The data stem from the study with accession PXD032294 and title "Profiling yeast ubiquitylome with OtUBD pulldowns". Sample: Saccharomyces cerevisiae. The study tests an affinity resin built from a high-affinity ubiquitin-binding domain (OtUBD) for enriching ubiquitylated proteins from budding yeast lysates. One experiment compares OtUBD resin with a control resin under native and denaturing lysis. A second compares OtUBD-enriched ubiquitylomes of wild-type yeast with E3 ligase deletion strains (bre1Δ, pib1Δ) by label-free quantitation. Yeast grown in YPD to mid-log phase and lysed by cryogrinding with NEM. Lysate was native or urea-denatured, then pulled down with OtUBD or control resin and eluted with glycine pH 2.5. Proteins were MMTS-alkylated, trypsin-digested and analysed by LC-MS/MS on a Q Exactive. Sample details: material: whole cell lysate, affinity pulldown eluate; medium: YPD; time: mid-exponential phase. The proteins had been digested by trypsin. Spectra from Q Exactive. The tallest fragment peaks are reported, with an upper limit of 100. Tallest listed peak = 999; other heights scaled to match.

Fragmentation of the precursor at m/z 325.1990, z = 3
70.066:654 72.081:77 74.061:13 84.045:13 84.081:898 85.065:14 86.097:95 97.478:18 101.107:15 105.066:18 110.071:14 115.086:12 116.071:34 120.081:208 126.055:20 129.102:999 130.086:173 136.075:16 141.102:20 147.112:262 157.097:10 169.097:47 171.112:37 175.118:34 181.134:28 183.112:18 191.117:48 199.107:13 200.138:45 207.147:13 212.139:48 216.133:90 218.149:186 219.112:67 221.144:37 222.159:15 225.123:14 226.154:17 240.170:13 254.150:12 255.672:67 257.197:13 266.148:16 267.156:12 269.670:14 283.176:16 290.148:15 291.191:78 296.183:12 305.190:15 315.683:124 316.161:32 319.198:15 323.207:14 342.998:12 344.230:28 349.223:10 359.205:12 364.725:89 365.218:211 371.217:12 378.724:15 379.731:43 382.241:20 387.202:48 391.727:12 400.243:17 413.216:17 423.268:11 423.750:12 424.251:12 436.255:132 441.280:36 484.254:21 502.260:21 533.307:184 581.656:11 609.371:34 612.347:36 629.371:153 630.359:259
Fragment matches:
imm P: 70.066
y(1) 2+: 74.061
imm K-NH3: 84.081
imm K: 101.107
imm F: 120.081
y(1)-H2O: 129.102
y(1)-NH3: 130.086
internal PA-CO: 141.102
y(1): 147.112
internal PA: 169.097
y(3) 2+: 183.112
internal AF-CO: 191.117
b(2)-NH3: 199.107
y(2)-H2O: 200.138
b(4)-H2O 2+: 212.139
b(2): 216.133
y(2): 218.149
internal AF: 219.112
b(4) 2+: 221.144
internal KP: 226.154
internal KK: 257.197
internal PPA: 266.148
y(5) 2+: 267.156
b(5) 2+: 269.670
internal AFA: 290.148
b(6)-H2O 2+: 296.183
b(6) 2+: 305.190
y(6) 2+: 315.683
precursor-H2O 3+: 319.198
internal KPP: 323.207
b(3): 344.230
y(3): 365.218
y(7)-NH3 2+: 371.217
b(7) 2+: 378.724
y(7) 2+: 379.731
internal PAFA: 387.202
internal PPAF: 413.216
b(4)-H2O: 423.268
b(4)-NH3: 424.251
y(4): 436.255
b(4): 441.280
internal PPAFA: 484.254
y(5): 533.307
b(6): 609.371
y(6): 630.359
Rank 1: SKKPPAFAK (prob. 0.99)
Precursor mass error: -0.5 ppm; Intensity explained: 82%; Bonds covered: 7 of 8; Protein match: Eukaryotic peptide chain release factor GTP-binding subunit (SUP35, P05453); Observed mass: 972.575 Da; Order taken from the database: S1-K2